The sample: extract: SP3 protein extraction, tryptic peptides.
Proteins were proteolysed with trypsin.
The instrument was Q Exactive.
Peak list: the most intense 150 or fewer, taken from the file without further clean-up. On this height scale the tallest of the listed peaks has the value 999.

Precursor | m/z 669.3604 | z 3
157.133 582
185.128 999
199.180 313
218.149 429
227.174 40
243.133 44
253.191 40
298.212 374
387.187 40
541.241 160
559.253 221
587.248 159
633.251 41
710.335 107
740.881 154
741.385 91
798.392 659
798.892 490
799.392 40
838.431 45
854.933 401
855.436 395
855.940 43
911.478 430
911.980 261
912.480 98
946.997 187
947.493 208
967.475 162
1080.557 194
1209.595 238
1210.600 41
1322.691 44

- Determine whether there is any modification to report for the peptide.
  Yes, the following: deamidation on N5.

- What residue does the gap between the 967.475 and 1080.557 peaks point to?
  Gap of 113.082 observed, consistent with residue mass 113.084 for leucine or isoleucine (L/I).

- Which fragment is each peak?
  157.133: a2
185.128: b2
199.180: LI-CO internal
218.149: y2
227.174: LI internal
243.133: LE internal
298.212: b3
387.187: IN(deam)SA internal
710.335: y6
740.881: y13²⁺
741.385: y13²⁺ M+1
798.392: y14²⁺
798.892: y14²⁺ M+1
799.392: y14²⁺ M+2
838.431: y7
854.933: y15²⁺
855.436: y15²⁺ M+1
855.940: y15²⁺ M+2
911.478: y16²⁺
911.980: y16²⁺ M+1
912.480: y16²⁺ M+2
946.997: y17²⁺
947.493: y17²⁺ M+1
967.475: y8
1080.557: y9
1209.595: y10
1210.600: y10 M+1
1322.691: y11

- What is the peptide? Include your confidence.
  1. IALIN(deam)SALEIEKTEFDAK (near certain, 99%)

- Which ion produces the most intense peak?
  That peak, m/z 185.128, is b2: the first 2 residues (IA), charge 1+.

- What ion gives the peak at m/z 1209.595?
  The peak at m/z 1209.595 is the ion y10, which here means the last 10 residues (EIEKTEFDAK), charge 1+.

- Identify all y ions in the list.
  y2, y6, y7, y8, y9, y10, y11, y13, y14, y15, y16 and y17.

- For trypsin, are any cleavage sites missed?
  Cleavage did not occur after K12; the total is 1.